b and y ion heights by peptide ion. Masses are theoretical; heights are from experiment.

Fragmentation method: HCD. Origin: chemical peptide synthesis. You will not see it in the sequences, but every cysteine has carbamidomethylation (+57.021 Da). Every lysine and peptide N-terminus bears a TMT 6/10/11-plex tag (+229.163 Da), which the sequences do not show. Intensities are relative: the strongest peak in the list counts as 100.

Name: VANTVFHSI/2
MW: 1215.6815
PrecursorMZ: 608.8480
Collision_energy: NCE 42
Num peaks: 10
110.07 100 Imm-H
132.10 1 y1
219.13 3 y2
329.24 14 b1
356.19 7 y3
400.28 11 b2
514.32 23 b3
615.37 57 b4
714.43 34 b5
861.50 13 b6

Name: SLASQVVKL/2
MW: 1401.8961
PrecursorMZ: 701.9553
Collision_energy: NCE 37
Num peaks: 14
317.20 97 b1
430.29 83 b2
489.36 96 y2
501.32 79 b3
588.36 29 b4
588.43 61 y3
636.41 88 b8²⁺
687.50 41 y4
716.41 100 b5
815.48 87 b6
902.59 46 y6
914.55 55 b7
973.62 40 y7
1086.71 23 y8

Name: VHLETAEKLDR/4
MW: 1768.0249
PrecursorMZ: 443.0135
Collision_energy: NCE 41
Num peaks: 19
175.12 50 y1
233.65 23 b2²⁺
290.15 4 y2
290.19 4 b3²⁺
329.24 100 b1
354.72 4 b4²⁺
380.75 8 y4²⁺
403.23 4 y3
405.24 1 b5²⁺
445.27 5 y5²⁺
466.30 98 b2
480.79 11 y6²⁺
531.31 24 y7²⁺
532.31 3 b10³⁺
579.38 4 b3
595.83 16 y8²⁺
652.37 4 y9²⁺
708.42 2 b4
960.57 1 y6

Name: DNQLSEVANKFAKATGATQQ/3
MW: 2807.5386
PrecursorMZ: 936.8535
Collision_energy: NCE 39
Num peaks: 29
147.08 24 y1
275.14 7 y2
345.20 95 b1
376.18 5 y3
459.24 54 b2
587.30 100 b3
605.29 3 y6
700.38 53 b4
779.44 22 b10²⁺
787.41 31 b5
804.98 3 y11²⁺
852.97 19 b11²⁺
862.00 3 y12²⁺
888.49 44 b12²⁺
897.52 8 y13²⁺
916.46 66 b6
947.05 3 y14²⁺
1015.53 28 b7
1033.58 10 y8
1067.12 6 b13²⁺
1086.56 18 b8
1102.64 5 b14²⁺
1104.62 13 y9
1175.66 4 y18²⁺
1181.67 5 b16²⁺
1200.61 11 b9
1217.19 4 b17²⁺
1232.68 4 y19²⁺
1251.69 7 y10

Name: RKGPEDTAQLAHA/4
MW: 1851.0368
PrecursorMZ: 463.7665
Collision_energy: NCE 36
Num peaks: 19
227.11 35 y2
298.15 6 y3
342.89 5 b5³⁺
381.23 32 b6³⁺
411.24 3 y4
414.91 8 b7³⁺
438.59 19 b8³⁺
481.28 100 b9³⁺
513.83 3 b5²⁺
518.97 16 b10³⁺
539.29 2 y5
542.65 6 b11³⁺
571.34 14 b6²⁺
610.33 2 y6
621.86 7 b7²⁺
657.38 31 b8²⁺
711.38 2 y7
721.41 94 b9²⁺
777.95 14 b10²⁺

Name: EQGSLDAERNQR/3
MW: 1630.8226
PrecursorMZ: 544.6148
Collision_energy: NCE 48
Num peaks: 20
175.12 86 y1
287.16 29 y4²⁺
303.18 23 y2
351.69 3 y5²⁺
359.21 71 b1
387.20 100 y6²⁺
417.22 43 y3
444.72 5 y7²⁺
487.27 38 b2
544.29 63 b3
544.78 1 y9²⁺
608.31 3 b9²⁺
631.32 52 b4
637.32 3 y11²⁺
729.36 3 b11²⁺
744.41 5 b5
773.40 3 y6
859.44 18 b6
930.47 2 b7
1059.52 1 b8

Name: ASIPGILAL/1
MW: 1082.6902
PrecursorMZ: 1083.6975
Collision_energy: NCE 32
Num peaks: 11
301.21 14 b1
316.22 1 y3
388.24 70 b2
501.32 100 b3
583.38 26 y6
598.38 3 b4
655.40 18 b5
696.47 1 y7
768.48 25 b6
881.57 15 b7
952.60 9 b8

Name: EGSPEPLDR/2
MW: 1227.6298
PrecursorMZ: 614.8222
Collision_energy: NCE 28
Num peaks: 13
175.12 85 y1
290.15 3 y2
359.21 19 b1
416.23 5 b2
500.28 84 y4
503.27 22 b3
600.32 4 b4
726.38 14 y6
729.36 100 b5
813.41 4 y7
870.43 15 y8
939.50 5 b7
1054.53 52 b8

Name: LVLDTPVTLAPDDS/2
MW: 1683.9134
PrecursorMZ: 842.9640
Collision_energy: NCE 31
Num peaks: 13
221.08 2 y2
336.10 3 y3
343.25 3 b1
433.16 100 y4
442.32 6 b2
504.19 23 y5
555.41 6 b3
670.43 23 b4
771.48 40 b5
967.60 9 b7
1068.65 11 b8
1181.73 9 b9
1252.77 23 b10